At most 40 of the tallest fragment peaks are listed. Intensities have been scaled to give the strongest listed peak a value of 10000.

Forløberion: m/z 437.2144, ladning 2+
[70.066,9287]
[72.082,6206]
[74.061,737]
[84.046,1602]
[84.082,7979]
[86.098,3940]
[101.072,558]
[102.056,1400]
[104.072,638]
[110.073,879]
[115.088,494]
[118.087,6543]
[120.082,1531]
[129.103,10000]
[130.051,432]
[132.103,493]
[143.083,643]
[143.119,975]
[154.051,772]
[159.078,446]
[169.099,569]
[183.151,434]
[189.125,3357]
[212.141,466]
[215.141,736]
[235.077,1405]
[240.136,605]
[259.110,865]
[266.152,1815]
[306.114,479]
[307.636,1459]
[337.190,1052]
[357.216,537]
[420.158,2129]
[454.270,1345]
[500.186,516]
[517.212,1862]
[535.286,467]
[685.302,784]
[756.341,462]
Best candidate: SM(ox)ANPPAAV
How sure: almost certain, 99%
Modified residues: oxidation on M2 | Elemental formula: C36H60N10O13S | Intensity explained: 52% | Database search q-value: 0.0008 | Species: Homo sapiens | Measured neutral mass: 872.414 Da
Fragment ions: 70.066 = Imm-P; 118.087 = y1; 72.082 = Imm-V; 189.125 = y2; 420.158 = b4; 517.212 = b5; 266.152 = int(PPA); 235.077 = b2; 454.270 = y5; 337.190 = int(PPAA); 685.302 = b7; 143.083 = int(AA); 240.136 = int(PAA); 169.099 = int(PA); 357.216 = y4; 500.186 = b5-NH3; 115.088 = int(AA-CO); 306.114 = b3; 756.341 = b8

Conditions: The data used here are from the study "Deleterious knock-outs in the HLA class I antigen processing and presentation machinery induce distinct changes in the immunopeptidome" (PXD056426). Origin (species): Homo sapiens. Sample details: strain: HAP1; material: cultured cells; extract: HLA class I immunopeptides (W6/32 immunoprecipitation). Proteolytic digestion was not part of the sample preparation. Note that the data were acquired on Q Exactive HF with HCD fragmentation.